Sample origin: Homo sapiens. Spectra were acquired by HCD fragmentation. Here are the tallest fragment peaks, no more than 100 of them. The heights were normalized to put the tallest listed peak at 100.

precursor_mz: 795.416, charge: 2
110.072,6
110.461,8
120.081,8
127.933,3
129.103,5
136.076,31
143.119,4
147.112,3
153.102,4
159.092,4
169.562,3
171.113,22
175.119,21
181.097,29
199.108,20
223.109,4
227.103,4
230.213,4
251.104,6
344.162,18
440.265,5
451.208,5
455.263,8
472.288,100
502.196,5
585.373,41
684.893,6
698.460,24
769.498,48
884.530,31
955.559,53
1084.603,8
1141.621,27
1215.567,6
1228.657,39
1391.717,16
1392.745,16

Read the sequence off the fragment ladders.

The precursor is at m/z 795.416, its charge is 2+, and its neutral mass is 1588.817 Da.

y ladder from the C-terminus, baseline water + proton = 19.018:
y1 175.119: +156.101 = R
y? 472.288: +297.169 = unidentified residues
y? 585.373: +113.085 = L/I
y? 698.460: +113.087 = L/I
y? 769.498: +71.038 = A
y? 884.530: +115.032 = D
y? 955.559: +71.029 = A
y? 1084.603: +129.044 = E
y? 1141.621: +57.018 = G
y? 1228.657: +87.036 = S
y? 1391.717: +163.060 = Y
MH+ minus the last y ion: 198.11 = maybe P + T; order not shown

So far the sequence reads (198.11 Da)YSGEADALL(297.169 Da)R, with masses in place of the unread parts. Any L could be I.

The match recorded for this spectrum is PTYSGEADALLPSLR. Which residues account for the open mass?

PT accounts for the 198.11 gap (calc. 198.100).
PSL accounts for the 297.169 gap (calc. 297.169).
The whole peptide comes to 1588.810 Da, against 1588.817 measured.

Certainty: confident
Labelled peaks:
136.076,immonium Y
171.113,a2
175.119,y1
181.097,b2-18
199.108,b2
223.109,int. YS-28
251.104,int. YS
344.162,b3-18
455.263,y4-17
472.288,y4
585.373,y5
698.460,y6
769.498,y7
884.530,y8
955.559,y9
1084.603,y10
1141.621,y11
1228.657,y12
1391.717,y13